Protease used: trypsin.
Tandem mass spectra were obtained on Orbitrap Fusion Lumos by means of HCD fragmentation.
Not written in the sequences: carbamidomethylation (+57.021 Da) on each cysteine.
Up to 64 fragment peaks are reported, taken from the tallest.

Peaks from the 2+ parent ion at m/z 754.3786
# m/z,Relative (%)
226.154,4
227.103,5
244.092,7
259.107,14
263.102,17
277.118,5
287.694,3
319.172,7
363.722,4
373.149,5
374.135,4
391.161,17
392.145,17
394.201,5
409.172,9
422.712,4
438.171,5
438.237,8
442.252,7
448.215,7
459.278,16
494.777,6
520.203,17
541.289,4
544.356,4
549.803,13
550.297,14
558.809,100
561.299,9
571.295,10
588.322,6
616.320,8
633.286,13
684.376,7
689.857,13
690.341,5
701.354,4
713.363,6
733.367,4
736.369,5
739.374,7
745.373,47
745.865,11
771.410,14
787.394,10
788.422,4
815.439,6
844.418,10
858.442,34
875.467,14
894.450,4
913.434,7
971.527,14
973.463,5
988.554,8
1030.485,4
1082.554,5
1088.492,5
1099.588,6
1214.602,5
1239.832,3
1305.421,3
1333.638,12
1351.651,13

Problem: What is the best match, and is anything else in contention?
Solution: (+42.01)-SFDQLSSLEAGRR [99%]

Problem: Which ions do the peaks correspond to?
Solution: 558.809 [y10++], 745.373 [p-H2O++], 858.442 [y8-NH3], 392.145 [b3], 263.102 [int FD], 391.161 [int FDQ], 520.203 [b4], 459.278 [y4], 550.297 [y10-NH3++], 259.107 [b2-H2O], 971.527 [y9-NH3], 875.467 [y8], 771.410 [y7-NH3], 549.803 [y10-H2O++], 633.286 [b5], 689.857 [y12++], 1333.638 [b12], 745.865 [p-NH3++], 571.295 [y5-NH3], 988.554 [y9], 438.237 [y8++], 616.320 [y11++], 244.092 [int DQ], 684.376 [y6-NH3], 442.252 [y4-NH3], 1099.588 [y10-NH3], 494.777 [y9++], 588.322 [y5], 277.118 [b2], 1214.602 [y11-NH3], 374.135 [b3-H2O]

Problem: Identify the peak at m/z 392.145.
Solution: Ion: b3. m/z: 392.145. Corresponds to the first 3 residues (SFD), charge 1+.